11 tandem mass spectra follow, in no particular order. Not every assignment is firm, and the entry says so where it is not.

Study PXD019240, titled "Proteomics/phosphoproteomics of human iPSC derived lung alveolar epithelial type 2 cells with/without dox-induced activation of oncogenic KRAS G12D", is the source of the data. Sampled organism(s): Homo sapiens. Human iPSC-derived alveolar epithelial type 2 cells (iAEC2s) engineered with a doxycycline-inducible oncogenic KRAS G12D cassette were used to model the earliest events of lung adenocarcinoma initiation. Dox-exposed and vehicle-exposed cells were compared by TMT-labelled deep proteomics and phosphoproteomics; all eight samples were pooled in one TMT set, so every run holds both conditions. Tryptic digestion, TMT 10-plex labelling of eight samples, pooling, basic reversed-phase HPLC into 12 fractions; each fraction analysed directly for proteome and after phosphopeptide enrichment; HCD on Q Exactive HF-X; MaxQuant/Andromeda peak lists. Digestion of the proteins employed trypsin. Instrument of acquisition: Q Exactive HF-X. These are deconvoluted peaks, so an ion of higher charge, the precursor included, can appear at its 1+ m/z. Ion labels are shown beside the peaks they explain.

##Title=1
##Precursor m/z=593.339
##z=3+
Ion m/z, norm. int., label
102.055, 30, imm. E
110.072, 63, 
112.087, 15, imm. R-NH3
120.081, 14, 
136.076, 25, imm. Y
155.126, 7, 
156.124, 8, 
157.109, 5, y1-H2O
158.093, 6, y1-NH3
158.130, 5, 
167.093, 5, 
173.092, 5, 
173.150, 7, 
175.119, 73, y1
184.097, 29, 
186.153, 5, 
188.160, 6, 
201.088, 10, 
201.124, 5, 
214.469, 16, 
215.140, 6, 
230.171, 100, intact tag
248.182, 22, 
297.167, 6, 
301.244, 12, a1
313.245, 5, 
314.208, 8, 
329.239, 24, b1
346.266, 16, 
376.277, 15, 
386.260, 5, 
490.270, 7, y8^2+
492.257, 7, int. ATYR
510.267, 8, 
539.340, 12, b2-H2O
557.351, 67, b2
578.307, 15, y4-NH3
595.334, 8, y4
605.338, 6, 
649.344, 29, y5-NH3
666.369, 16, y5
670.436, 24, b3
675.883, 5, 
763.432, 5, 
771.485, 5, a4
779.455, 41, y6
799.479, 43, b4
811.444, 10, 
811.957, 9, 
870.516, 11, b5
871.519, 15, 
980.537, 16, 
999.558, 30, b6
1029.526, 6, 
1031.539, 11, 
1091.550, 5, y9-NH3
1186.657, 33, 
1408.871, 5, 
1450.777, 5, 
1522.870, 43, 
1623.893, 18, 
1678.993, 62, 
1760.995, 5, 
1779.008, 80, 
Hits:
1. (tmt)-VK(succ)LEAEIATYRR | 90%
Molecular formula: C76[13C]4H133N20[15N]O24
Cleavages seen: 9 of 11
From protein: Keratin, type I cytoskeletal 18 (KRT18, P05783)
Neutral mass: 1776.995 Da
Stretches of unproven order: T9-R11

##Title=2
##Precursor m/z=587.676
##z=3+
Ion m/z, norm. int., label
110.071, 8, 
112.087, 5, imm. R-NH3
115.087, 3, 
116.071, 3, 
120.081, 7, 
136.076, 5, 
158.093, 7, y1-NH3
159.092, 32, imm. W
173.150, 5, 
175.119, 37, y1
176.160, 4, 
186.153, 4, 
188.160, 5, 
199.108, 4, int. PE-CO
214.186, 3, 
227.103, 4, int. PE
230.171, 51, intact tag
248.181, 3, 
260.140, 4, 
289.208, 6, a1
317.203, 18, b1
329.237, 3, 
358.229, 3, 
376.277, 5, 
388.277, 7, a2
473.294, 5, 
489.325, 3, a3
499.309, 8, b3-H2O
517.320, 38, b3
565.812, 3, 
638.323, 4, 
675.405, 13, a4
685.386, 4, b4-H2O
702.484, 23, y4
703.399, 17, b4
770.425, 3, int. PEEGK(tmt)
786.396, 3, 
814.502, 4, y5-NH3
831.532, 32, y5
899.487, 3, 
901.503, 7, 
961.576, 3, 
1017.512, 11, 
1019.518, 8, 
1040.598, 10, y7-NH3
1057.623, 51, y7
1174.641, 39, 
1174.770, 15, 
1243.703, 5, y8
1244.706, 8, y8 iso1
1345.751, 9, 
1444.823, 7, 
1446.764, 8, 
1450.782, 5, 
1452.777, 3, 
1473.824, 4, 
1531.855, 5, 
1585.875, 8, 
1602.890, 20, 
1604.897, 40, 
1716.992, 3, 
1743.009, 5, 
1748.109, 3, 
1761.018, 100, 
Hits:
1. (tmt)-SVTWPEEGK(tmt)LR via the M+1 peak | 99%
Molecular formula: C74[13C]8H132N18[15N]2O22
Cleavages seen: 6 of 10
From protein: Serine/threonine-protein phosphatase 1 regulatory subunit 10 (PPP1R10, Q96QC0)
Neutral mass: 1760.006 Da (M+1 peak)
Stretches of unproven order: V2-T3, P5-E6, G8-L10

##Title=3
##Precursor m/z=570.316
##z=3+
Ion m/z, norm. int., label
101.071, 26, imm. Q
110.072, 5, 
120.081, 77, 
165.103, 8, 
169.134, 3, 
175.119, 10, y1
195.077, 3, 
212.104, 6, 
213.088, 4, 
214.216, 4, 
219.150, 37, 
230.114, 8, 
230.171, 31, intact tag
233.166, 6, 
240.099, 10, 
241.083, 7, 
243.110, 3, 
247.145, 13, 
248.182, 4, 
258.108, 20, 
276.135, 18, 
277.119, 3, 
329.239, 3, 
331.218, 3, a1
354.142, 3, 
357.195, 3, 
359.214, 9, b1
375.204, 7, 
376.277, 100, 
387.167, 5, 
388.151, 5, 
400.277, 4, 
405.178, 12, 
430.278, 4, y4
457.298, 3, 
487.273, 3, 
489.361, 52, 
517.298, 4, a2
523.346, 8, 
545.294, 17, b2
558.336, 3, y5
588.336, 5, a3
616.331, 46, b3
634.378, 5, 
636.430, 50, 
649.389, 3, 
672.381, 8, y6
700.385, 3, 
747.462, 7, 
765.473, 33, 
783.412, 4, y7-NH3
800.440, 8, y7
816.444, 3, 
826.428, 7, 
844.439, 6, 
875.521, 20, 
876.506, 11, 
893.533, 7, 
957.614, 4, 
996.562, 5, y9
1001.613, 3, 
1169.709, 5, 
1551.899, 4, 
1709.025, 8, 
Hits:
1. (tmt)-EWAPPVQNQALAR | 99%
Molecular formula: C74[13C]4H122N21[15N]O21
Cleavages seen: 9 of 12
From protein: Testin (TES, Q9UGI8)
Neutral mass: 1707.926 Da
Stretches of unproven order: P5-V6, A10-A12

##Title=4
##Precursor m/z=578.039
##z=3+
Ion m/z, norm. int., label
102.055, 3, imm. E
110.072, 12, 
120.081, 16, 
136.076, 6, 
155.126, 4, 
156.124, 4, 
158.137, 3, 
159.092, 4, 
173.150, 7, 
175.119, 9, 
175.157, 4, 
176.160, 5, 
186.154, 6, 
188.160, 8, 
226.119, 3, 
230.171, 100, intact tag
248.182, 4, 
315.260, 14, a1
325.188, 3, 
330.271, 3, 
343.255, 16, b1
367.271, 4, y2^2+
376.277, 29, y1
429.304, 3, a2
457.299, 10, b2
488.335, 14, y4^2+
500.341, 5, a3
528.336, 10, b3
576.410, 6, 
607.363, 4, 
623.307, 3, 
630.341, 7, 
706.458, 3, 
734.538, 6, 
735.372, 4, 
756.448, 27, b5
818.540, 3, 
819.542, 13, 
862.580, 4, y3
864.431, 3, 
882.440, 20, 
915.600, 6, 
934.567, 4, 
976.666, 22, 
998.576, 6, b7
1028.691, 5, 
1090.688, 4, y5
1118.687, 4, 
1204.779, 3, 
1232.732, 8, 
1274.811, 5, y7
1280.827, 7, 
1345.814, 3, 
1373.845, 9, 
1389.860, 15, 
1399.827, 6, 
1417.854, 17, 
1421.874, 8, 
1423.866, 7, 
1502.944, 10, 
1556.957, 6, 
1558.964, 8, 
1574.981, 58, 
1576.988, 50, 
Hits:
1. (tmt)-LNALDLEK(tmt)K(tmt) via the M+1 peak | 99%
Molecular formula: C70[13C]12H142N15[15N]3O21
Cleavages seen: 8 of 8
From protein: Eukaryotic elongation factor 2 kinase (EEF2K, O00418)
Neutral mass: 1731.095 Da (M+1 peak)
Stretches of unproven order: none

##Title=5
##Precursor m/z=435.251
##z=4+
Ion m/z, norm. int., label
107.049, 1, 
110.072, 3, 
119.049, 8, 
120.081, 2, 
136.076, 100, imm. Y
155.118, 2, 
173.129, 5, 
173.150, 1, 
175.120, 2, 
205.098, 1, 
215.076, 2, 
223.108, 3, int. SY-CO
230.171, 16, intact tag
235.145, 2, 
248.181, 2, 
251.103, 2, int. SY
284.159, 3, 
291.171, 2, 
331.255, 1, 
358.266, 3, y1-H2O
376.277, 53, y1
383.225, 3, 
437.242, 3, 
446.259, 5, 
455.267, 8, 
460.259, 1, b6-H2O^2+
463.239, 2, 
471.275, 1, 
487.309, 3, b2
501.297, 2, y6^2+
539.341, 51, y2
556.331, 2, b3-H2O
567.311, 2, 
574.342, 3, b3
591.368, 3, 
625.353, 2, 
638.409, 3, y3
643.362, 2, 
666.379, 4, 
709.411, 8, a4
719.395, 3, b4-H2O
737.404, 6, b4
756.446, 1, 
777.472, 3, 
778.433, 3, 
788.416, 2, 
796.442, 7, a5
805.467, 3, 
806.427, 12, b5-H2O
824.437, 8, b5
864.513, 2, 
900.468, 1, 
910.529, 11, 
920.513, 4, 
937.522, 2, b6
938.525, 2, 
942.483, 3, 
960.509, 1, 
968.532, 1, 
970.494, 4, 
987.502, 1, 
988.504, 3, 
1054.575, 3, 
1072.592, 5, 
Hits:
1. K(tmt)ESYSIYVYK(tmt) | 70%
2. (tmt)-KESYSIYVYK(tmt) | 30%
Localization is not certain.
Neutral mass: 1736.975 Da

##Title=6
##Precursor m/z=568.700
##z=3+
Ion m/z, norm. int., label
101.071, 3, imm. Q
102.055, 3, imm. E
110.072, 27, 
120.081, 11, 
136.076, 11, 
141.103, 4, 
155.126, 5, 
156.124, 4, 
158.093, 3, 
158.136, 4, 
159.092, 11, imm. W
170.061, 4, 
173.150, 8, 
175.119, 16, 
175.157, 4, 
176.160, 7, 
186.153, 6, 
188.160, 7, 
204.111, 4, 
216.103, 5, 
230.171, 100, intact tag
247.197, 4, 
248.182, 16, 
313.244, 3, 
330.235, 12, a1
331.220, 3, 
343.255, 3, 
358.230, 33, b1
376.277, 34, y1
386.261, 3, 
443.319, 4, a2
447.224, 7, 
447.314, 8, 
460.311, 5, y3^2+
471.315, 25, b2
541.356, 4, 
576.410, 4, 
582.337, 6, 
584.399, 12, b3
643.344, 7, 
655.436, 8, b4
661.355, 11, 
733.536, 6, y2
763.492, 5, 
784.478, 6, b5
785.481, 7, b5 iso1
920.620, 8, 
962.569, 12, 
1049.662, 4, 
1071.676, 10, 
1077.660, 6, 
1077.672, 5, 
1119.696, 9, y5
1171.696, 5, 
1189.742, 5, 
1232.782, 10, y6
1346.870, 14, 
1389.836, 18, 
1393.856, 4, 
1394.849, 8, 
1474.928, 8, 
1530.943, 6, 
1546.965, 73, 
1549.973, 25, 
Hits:
1. (tmt)-QLIAEWK(tmt)K(tmt) via the M+1 peak | 99%
Molecular formula: C72[13C]12H138N15[15N]3O18
Cleavages seen: 7 of 7
From protein: Thyroid receptor-interacting protein 11 (TRIP11, Q15643)
Neutral mass: 1703.078 Da (M+1 peak)
Stretches of unproven order: none

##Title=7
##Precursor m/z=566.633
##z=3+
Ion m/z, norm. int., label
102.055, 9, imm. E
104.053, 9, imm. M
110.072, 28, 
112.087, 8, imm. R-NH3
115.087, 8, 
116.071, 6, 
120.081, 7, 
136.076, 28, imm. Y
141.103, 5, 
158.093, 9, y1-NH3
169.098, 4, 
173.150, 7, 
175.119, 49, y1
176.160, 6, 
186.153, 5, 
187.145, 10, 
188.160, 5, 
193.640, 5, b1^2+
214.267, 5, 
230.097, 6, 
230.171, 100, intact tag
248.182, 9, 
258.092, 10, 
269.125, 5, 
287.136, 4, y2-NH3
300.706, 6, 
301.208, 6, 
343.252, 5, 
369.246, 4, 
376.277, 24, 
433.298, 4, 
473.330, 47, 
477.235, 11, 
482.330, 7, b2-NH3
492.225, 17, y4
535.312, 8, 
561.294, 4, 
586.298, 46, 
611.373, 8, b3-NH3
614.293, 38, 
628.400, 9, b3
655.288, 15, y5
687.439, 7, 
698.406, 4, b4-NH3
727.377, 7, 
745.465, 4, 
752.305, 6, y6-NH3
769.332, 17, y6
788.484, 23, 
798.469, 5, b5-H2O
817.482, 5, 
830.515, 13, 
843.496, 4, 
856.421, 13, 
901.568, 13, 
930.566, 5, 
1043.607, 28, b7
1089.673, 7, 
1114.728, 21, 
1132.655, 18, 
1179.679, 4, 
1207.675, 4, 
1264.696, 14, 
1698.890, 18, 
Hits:
1. (tmt)-RLESTLNYGMER | 99%
Molecular formula: C69[13C]4H121N20[15N]O23S
Cleavages seen: 6 of 11
From protein: Coatomer subunit beta' (COPB2, P35606)
Neutral mass: 1696.877 Da
Stretches of unproven order: L2-E3, S4-L6, G9-E11

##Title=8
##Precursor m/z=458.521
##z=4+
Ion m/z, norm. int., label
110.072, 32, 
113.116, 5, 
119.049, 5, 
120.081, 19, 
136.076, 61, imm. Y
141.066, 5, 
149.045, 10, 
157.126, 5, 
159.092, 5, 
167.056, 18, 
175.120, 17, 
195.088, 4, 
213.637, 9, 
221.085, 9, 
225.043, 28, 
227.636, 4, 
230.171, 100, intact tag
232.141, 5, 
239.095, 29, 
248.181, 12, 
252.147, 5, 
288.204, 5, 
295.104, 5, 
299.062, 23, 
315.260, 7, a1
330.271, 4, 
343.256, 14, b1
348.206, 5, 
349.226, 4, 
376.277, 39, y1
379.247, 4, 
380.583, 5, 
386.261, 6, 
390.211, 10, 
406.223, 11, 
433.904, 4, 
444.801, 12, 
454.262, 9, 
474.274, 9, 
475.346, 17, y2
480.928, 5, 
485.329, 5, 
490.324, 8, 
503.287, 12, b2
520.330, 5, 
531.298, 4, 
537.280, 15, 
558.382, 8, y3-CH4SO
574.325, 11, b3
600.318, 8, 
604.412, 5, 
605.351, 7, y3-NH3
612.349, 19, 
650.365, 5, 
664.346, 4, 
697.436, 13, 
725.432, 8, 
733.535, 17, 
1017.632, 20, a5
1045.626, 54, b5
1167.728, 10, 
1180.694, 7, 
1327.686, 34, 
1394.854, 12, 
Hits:
1. (tmt)-IC(cam)ANK(tmt)YM(ox)VK(tmt) via the M+1 peak | 99%
Molecular formula: C73[13C]12H143N16[15N]3O20S2
Cleavages seen: 6 of 8
Neutral mass: 1830.055 Da (M+1 peak)
Stretches of unproven order: N4-K5, Y6-M7

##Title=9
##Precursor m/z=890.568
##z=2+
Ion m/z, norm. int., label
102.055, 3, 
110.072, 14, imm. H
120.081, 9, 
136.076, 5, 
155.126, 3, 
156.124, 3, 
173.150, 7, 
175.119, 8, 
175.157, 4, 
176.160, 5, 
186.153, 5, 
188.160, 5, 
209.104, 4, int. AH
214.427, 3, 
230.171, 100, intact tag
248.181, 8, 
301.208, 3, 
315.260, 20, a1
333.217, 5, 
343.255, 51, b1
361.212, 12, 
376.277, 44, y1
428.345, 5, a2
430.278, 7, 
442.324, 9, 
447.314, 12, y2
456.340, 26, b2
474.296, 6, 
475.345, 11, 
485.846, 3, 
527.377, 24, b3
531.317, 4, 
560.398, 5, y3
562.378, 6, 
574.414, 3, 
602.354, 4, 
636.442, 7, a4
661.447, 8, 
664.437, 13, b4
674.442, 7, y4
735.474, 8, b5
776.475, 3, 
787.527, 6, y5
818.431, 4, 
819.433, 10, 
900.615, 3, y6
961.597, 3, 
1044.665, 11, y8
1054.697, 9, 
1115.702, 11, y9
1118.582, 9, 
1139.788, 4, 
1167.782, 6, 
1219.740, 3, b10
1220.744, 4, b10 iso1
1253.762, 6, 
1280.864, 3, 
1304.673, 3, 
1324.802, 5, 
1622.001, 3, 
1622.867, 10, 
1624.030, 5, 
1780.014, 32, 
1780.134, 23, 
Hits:
1. (tmt)-LIAHAGSLLNLAK(tmt) via the M+1 peak | 99%
Molecular formula: C76[13C]8H145N19[15N]2O20
Cleavages seen: 11 of 12
From protein: Nucleolar protein 58 (NOP58, Q9Y2X3)
Neutral mass: 1779.121 Da (M+1 peak)
Stretches of unproven order: G6-S7

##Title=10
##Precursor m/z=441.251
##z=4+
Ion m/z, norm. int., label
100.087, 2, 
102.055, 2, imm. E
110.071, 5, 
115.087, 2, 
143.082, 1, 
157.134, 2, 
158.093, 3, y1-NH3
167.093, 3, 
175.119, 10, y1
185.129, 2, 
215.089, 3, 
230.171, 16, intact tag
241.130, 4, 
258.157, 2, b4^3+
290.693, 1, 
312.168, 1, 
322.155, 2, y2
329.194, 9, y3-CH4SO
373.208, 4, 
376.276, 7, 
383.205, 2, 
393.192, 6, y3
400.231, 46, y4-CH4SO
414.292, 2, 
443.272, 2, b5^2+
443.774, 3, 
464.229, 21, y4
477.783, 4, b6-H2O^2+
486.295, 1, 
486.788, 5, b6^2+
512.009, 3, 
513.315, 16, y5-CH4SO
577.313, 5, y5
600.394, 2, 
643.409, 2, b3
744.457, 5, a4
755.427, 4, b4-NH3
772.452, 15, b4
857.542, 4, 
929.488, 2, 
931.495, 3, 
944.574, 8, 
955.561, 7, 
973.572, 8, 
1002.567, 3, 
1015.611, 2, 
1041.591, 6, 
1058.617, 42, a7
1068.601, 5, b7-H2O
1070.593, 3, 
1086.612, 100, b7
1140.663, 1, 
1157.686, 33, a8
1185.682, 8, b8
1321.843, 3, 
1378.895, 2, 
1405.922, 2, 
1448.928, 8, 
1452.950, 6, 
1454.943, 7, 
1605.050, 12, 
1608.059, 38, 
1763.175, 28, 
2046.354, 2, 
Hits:
1. K(tmt)REELSNVLAAM(ox)R | 90%
2. (tmt)-KREELSNVLAAM(ox)R | 10%
Localization is not certain.
Molecular formula: C71[13C]4H133N22[15N]O23S
Cleavages seen: 10 of 12
From protein: Large ribosomal subunit protein eL36 (RPL36, Q9Y3U8)
Neutral mass: 1760.975 Da
Stretches of unproven order: K1-E3

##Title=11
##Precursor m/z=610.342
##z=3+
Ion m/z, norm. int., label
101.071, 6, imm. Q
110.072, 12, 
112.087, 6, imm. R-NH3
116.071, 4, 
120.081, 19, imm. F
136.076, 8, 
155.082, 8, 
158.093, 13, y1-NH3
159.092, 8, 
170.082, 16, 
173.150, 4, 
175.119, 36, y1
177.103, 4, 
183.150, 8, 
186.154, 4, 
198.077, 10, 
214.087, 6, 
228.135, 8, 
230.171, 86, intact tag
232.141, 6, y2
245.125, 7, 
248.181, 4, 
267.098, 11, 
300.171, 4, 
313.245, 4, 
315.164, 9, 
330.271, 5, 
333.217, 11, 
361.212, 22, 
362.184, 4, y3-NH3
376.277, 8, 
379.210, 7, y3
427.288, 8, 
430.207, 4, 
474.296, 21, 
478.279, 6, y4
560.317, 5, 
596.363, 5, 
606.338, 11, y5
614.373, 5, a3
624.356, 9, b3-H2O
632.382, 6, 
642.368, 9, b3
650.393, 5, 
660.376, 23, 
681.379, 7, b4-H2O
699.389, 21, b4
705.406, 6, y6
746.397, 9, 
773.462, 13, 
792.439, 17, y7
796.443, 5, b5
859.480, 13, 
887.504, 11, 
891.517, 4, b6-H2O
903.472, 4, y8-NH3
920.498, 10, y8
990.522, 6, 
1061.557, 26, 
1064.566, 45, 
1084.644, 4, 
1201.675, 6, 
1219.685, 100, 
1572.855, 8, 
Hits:
1. (tmt)-PSK(succ)GPLQSVQVFGR | 85%
Molecular formula: C79[13C]4H134N21[15N]O24
Cleavages seen: 11 of 13
From protein: Small ribosomal subunit protein uS9 (RPS16, P62249)
Neutral mass: 1828.004 Da
Stretches of unproven order: P1-K3